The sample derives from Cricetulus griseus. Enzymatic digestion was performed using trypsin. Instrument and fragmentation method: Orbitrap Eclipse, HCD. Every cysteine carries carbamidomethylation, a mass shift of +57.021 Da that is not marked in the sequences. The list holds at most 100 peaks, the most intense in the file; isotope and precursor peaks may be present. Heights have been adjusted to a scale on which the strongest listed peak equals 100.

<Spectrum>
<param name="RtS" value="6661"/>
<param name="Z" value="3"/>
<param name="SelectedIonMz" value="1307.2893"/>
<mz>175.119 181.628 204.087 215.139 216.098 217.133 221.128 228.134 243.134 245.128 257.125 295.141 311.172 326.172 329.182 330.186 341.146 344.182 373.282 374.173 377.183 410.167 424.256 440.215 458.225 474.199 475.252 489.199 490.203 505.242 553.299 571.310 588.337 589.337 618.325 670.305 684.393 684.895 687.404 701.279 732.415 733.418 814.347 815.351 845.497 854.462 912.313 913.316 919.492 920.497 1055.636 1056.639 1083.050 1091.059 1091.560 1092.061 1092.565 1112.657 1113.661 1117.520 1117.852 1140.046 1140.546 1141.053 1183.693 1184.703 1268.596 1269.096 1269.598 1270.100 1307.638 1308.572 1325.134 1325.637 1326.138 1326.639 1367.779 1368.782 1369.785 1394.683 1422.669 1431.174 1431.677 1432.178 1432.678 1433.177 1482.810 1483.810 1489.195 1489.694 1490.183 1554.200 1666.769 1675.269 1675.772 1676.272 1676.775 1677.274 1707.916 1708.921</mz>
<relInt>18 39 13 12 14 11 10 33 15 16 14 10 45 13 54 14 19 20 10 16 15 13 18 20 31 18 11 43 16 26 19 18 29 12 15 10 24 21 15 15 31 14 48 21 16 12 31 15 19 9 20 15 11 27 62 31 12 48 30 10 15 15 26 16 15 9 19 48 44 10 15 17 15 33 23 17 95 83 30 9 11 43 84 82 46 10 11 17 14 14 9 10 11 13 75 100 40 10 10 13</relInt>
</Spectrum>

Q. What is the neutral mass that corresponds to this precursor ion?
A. 3918.846 Da, obtained as 3 × (m/z − 1.00728).

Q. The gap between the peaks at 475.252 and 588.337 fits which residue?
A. It works out to 113.085, which fits leucine or isoleucine (L/I) (residue mass 113.084).

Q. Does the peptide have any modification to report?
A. The answer is no.

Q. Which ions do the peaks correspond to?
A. 475.252 = y4 | 588.337 = y5 +L | 687.404 = y6 +V | 919.492 = y8 +TM | 1268.596 = y22++ | 1325.134 = y23++ +L | 1431.174 = y25++ +PD | 1675.269 = y29++ | 1269.598 = y33+++ | 228.134 = b2 +LN | 329.182 = b3 +T | 571.310 = b5 +LE | 1666.769 = b29++ | 458.225 = y4-NH3 | 1422.669 = y25-NH3++ | 311.172 = b3-H2O | 424.256 = b4-H2O | 553.299 = b5-H2O | 326.172 = int. PDL | 344.182 = int. TLE | 374.173 = int. EPF | 489.199 = int. PFED | 670.305 = int. PTNELD | 701.279 = int. PFEDPD | 330.186 = b3 isotope | 490.203 = int. PFED isotope | 589.337 = y5 isotope | 920.497 = y8 isotope | 1269.096 = y22++ isotope | 1325.637 = y23++ isotope | 1326.138 = y23++ 2nd isotope | 1326.639 = y23++ 3rd isotope | 1431.677 = y25++ isotope | 1432.178 = y25++ 2nd isotope | 1432.678 = y25++ 3rd isotope

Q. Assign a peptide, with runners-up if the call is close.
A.
1) LNTLEPFEDPDLPTNELDESEKEDMVTMVLQEAK [99%]